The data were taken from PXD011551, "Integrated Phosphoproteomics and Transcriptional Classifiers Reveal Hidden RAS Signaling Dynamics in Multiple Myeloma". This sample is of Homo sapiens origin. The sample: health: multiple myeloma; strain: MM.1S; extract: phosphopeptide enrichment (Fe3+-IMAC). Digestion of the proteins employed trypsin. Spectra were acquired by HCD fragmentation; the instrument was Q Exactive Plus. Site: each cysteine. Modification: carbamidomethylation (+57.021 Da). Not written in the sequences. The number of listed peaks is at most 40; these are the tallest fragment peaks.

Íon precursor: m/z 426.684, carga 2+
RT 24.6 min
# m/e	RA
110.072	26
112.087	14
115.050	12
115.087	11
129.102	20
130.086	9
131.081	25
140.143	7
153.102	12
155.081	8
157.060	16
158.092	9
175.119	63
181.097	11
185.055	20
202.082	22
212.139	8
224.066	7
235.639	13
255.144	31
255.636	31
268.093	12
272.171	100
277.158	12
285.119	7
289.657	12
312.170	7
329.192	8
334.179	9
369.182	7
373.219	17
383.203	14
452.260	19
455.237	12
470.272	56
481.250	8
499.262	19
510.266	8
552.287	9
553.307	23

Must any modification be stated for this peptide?
Yes. To be listed: phosphorylation on T3.

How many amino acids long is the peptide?
Residue count: 7.

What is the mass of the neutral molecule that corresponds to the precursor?
Multiplying (m/z − 1.00728) by 2 gives a neutral mass of 851.353 Da.

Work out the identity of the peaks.
175.12 [y(1)] | 272.17 [y(2)] | 373.22 [y(3)] | 470.27 [y(4)] | 235.64 [y(4)^2+] | 202.08 [b(2)] | 158.09 [y(1)-17] | 255.14 [y(2)-17] | 452.26 [y(4)-18] | 553.31 [y(5)-98] | 277.16 [y(5)-98^2+] | 334.18 [y(6)-98^2+] | 185.06 [b(2)-17] | 285.12 [b(3)-98] | 112.09 [immonium R-17]

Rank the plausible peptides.
SNT[Phospho]PTPR, very strong, 99%

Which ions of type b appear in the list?
b2.

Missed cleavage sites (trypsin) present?
There are none.

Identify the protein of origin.
Transducin-like enhancer protein 3 (TLE3, Q04726), residues 317 to 323 (not unique: other genes encoding it, 1).

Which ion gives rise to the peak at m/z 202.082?
m/z 202.082 is due to b(2), that is, the first 2 residues (SN), charge 1+.